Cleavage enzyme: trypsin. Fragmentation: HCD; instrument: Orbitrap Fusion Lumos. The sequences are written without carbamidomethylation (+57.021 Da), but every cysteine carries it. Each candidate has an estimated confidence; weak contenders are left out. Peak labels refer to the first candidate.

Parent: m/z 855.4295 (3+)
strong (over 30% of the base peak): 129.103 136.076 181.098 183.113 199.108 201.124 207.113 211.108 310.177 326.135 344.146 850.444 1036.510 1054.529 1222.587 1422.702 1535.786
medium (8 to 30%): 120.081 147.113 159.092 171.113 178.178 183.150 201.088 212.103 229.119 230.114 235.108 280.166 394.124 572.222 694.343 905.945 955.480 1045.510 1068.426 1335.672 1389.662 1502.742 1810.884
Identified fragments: 147.11 -> y1 +K; 310.18 -> y2 +Y; 694.34 -> y6; 850.44 -> y7 +R; 1036.51 -> y9 +AD; 1222.59 -> y10 +W; 1335.67 -> y11 +I; 1422.70 -> y12 +S; 1535.79 -> y13 +L; 1810.88 -> y16 +GSM; 905.95 -> y16²⁺; 955.48 -> y17²⁺ +V; 1054.53 -> y19²⁺ +PT; 229.12 -> b2 +EV; 344.15 -> b3 +D; 129.10 -> y1-H2O; 211.11 -> b2-H2O; 326.14 -> b3-H2O; 201.12 -> a2; 171.11 -> int(PT-CO); 181.10 -> int(PT-H2O); 199.11 -> int(PT); 201.09 -> int(AE); 136.08 -> immonium Y; 159.09 -> immonium W
Peptide call: EVDLPTVGSMLSIWADRPSAEYK [near certain]
Calculated monoisotopic mass: 2563.2628 Da | Mass error: +1.5 ppm | Bond coverage: 14 of 22 | Peptide ends: one end was not made by the enzyme | Residues whose order the peaks leave open: E1-V2, P5-T6, G8-M10, A15-D16, P18-E21